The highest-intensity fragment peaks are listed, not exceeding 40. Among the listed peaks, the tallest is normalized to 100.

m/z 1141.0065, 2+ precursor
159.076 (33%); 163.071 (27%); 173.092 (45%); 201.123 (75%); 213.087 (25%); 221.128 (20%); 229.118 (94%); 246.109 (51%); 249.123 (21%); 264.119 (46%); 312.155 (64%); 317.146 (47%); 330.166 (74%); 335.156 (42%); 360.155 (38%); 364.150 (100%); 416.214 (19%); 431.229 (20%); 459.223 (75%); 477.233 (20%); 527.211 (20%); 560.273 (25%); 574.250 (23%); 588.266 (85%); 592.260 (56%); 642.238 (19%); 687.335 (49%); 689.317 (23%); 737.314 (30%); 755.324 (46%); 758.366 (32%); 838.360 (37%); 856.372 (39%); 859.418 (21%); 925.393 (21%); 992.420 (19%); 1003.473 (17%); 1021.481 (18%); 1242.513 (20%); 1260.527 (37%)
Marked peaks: 163.071 [y2], 264.119 [y3], 335.156 [y4], 1021.481 [y10], 229.118 [b2], 330.166 [b3], 477.233 [b4], 592.260 [b5], 755.324 [b6], 856.372 [b7], 1260.527 [b11], 246.109 [y3-H2O], 317.146 [y4-H2O], 416.214 [y5-H2O], 1003.473 [y10-H2O], 312.155 [b3-H2O], 459.223 [b4-H2O], 574.250 [b5-H2O], 737.314 [b6-H2O], 838.360 [b7-H2O], 925.393 [b8-H2O], 1242.513 [b11-H2O], 201.123 [a2], 159.076 [internal-TG], 173.092 [internal-AT], 213.087 [internal-PD], 221.128 [internal-TF-CO], 249.123 [internal-TF], 360.155 [internal-PDF], 364.150 [internal-TFD], 527.211 [internal-TFDY], 588.266 [internal-PDFVE], 687.335 [internal-PDFVEV]
Possible sequences: {"DITFDYTSTDTPDFVEVATGS": "99%"}
Modified residues: none | Elemental formula: C100H145N21O40 | Monoisotopic mass: 2279.9958 Da | Precursor mass error: +1.2 ppm | Matched intensity: 90% | Protein match: Ribulose bisphosphate carboxylase large chain (rbcL, P24313) | Protein positions: 467-487 | Species: Ectocarpus siliculosus | Neutral mass: 2279.998 Da

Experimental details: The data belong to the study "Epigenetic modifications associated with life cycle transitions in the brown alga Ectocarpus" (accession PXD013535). Source organism: Ectocarpus siliculosus. The sample: strain: Ec32; material: histones from isolated nuclei; extract: acid-extracted histones, SDS-PAGE gel band, protease digest. Digestion: trypsin. Tandem mass spectra were obtained on Q Exactive HF-X by means of HCD fragmentation.